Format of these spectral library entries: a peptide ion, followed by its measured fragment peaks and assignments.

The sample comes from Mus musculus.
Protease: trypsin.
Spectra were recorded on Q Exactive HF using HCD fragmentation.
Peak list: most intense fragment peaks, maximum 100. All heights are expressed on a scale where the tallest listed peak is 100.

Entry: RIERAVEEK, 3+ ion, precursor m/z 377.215
mz 101.108 intens 2 (imm K), mz 102.055 intens 24 (imm E), mz 110.072 intens 3, mz 112.087 intens 2 (imm R-NH3), mz 115.087 intens 2
mz 129.102 intens 68 (y1-H2O), mz 130.086 intens 52 (y1-NH3), mz 143.118 intens 2, mz 147.113 intens 31 (y1), mz 183.148 intens 3
mz 195.112 intens 1, mz 212.543 intens 1, mz 213.993 intens 9, mz 221.103 intens 3, mz 240.134 intens 10
mz 258.145 intens 23 (y2-H2O), mz 269.661 intens 2 (b4-NH3^2+), mz 270.192 intens 2 (b2), mz 276.156 intens 14 (y2), mz 278.171 intens 15 (b4^2+)
mz 299.694 intens 6, mz 305.176 intens 3 (b5-NH3^2+), mz 313.692 intens 12 (b5^2+), mz 319.702 intens 2, mz 340.713 intens 2
mz 349.228 intens 19, mz 356.441 intens 2, mz 357.534 intens 8, mz 359.208 intens 3, mz 362.733 intens 8
mz 363.224 intens 25 (b6^2+), mz 366.206 intens 2 (y6^2+), mz 368.861 intens 2, mz 371.212 intens 2 (p-H2O^3+), mz 371.545 intens 11
mz 371.875 intens 3, mz 372.937 intens 2, mz 387.188 intens 2 (y3-H2O), mz 399.234 intens 6 (b3), mz 401.559 intens 2
mz 405.236 intens 7, mz 405.743 intens 2, mz 406.252 intens 2, mz 407.224 intens 2, mz 408.399 intens 2
mz 413.749 intens 56, mz 416.266 intens 2, mz 418.743 intens 2 (b7-H2O^2+), mz 419.234 intens 13 (b7-NH3^2+), mz 427.254 intens 6
mz 427.563 intens 1, mz 427.746 intens 100 (b7^2+), mz 436.259 intens 2, mz 436.752 intens 4, mz 456.242 intens 2
mz 469.265 intens 6, mz 469.758 intens 7, mz 478.270 intens 84, mz 478.340 intens 3, mz 482.770 intens 2
mz 483.268 intens 6, mz 483.757 intens 3 (b8-NH3^2+), mz 487.268 intens 2 (y8^2+), mz 491.787 intens 2, mz 492.267 intens 65 (b8^2+)
mz 500.783 intens 20, mz 501.274 intens 60, mz 504.273 intens 1, mz 535.803 intens 2, mz 538.312 intens 3 (b4-NH3)
mz 545.790 intens 2, mz 546.283 intens 6, mz 546.776 intens 2, mz 556.809 intens 3, mz 561.805 intens 2
mz 609.346 intens 9 (b5-NH3), mz 610.341 intens 5, mz 610.835 intens 2, mz 680.412 intens 2, mz 708.410 intens 6 (b6-NH3)
mz 767.448 intens 2, mz 837.460 intens 3 (b7-NH3), mz 932.804 intens 2
Confidence: secure